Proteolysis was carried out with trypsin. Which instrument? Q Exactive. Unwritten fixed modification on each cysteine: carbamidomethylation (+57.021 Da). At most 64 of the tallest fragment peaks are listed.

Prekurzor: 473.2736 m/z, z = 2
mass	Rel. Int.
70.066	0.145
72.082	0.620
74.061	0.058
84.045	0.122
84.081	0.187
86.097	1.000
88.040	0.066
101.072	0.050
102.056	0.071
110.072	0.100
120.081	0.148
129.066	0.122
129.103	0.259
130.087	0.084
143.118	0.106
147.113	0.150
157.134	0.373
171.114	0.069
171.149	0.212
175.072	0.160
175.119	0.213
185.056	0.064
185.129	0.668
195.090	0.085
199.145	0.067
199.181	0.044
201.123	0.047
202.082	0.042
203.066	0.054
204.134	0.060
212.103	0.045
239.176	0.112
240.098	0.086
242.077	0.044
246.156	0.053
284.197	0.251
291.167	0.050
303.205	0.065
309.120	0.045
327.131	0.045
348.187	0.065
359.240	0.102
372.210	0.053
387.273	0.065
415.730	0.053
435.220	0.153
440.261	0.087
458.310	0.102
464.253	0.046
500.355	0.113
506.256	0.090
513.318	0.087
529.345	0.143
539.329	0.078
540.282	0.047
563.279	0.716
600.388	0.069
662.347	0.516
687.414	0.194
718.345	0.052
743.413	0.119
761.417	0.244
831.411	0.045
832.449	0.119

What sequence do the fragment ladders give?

Precursor m/z 473.2736 at 2+ works out to 944.533 Da neutral mass.

For the y series, read from the C-terminus and start from water plus a proton (19.018):
y1 147.113: +128.095 = K
y2 204.134: +57.021 = G
y3 291.167: +87.033 = S
y4 348.187: +57.020 = G
y5 435.220: +87.033 = S
y6 506.256: +71.036 = A
y7 563.279: +57.023 = G
y8 662.347: +99.068 = V
y9 761.417: +99.070 = V
y10 832.449: +71.032 = A
How far from the last y ion to MH+? 113.09 = L/I

The b series goes from the N-terminus, and its starting value is a proton (1.007):
b2 185.129: +184.122 = a mass that would fit A + L/I
b3 284.197: +99.068 = V

The spectrum matches LAVVGASGSGK, whose calculated mass is 944.529 Da. Caveat: nothing in these steps tells L from I.

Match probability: 99%
Identified fragments: 86.097 (imm. L/I), 563.279 (y7+), 185.129 (b2+), 72.082 (imm. V), 662.347 (y8+), 157.134 (a2+), 129.103 (y1-H2O+), 284.197 (b3+), 761.417 (y9+), 171.149 (int. VV-CO), 84.081 (imm. K-NH3), 435.220 (y5+), 147.113 (y1+), 129.066 (int. GA), 832.449 (y10+), 143.118 (int. AV-CO), 506.256 (y6+), 130.087 (y1-NH3+), 171.114 (int. AV), 199.145 (int. VV), 348.187 (y4+), 204.134 (y2+), 372.210 (y9-H2O++), 101.072 (int. GA-CO), 291.167 (y3+), 202.082 (int. GSG)